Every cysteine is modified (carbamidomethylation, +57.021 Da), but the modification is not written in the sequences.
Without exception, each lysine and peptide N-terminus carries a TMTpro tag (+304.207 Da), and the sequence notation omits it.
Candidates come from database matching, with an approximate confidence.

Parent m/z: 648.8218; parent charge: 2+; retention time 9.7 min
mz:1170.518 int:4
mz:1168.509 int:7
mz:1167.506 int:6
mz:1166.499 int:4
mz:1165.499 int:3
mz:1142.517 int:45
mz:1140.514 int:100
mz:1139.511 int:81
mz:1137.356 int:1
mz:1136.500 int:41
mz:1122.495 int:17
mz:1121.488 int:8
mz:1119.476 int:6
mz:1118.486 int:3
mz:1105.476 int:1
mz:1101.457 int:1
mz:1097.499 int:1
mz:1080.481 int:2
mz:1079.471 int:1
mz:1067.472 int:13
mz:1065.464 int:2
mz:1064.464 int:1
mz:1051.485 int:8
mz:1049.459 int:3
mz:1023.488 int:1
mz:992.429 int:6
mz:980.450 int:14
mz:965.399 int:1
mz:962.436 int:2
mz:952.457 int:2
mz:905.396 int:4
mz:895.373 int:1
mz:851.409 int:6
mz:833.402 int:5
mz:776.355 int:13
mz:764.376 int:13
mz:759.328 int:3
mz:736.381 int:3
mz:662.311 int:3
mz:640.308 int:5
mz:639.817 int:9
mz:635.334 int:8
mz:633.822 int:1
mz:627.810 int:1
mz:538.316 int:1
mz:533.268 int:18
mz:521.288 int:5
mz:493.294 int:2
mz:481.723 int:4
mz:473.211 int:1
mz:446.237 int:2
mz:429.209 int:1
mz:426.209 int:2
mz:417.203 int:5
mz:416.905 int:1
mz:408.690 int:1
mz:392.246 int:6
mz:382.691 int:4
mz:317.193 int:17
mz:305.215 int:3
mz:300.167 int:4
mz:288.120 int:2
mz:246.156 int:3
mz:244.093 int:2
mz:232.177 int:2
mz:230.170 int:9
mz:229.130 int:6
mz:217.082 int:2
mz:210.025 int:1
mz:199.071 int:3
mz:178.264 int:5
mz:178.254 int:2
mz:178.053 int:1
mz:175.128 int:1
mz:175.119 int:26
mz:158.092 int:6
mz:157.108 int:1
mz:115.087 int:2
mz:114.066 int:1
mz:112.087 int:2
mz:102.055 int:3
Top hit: SENESEAAR
P(correct): 99%
PTMs: only the fixed ones | Chemical formula: C45[13C]7H86N14[15N]2O22 | Precursor error: +1.0 ppm | Share of listed intensity explained: 33% | Bonds covered: 8 of 8 | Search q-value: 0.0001 | Protein match: Vacuolar protein sorting-associated protein 4B (Vps4b, P46467) | Protein positions: 244-252 | Organism: Mus musculus | Order not shown by the fragments: none
Annotation: 102.055 [imm. E]; 112.087 [imm. R-NH3]; 157.108 [y1-H2O]; 158.092 [y1-NH3]; 175.119 [y1]; 229.130 [y2-NH3]; 246.156 [y2]; 288.120 [internal SEA]; 300.167 [y3-NH3]; 305.215 [intact tag]; 317.193 [y3]; 392.246 [b1]; 429.209 [y4-NH3]; 446.237 [y4]; 493.294 [a2]; 521.288 [b2]; 533.268 [y5]; 635.334 [b3]; 639.817 [prec-H2O²⁺]; 640.308 [prec-NH3²⁺]; 662.311 [y6]; 736.381 [a4]; 759.328 [y7-NH3]; 764.376 [b4]; 776.355 [y7]; 833.402 [b5-H2O]; 851.409 [b5]; 905.396 [y8]; 952.457 [a6]; 962.436 [b6-H2O]; 980.450 [b6]; 1023.488 [a7]; 1051.485 [b7]

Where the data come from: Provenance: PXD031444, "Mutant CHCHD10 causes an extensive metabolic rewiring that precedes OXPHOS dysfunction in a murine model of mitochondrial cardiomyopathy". Biological source: Mus musculus. Sample conditions: material: heart. Proteins were proteolysed with trypsin. Note that the data were acquired on Orbitrap Fusion Lumos with HCD fragmentation.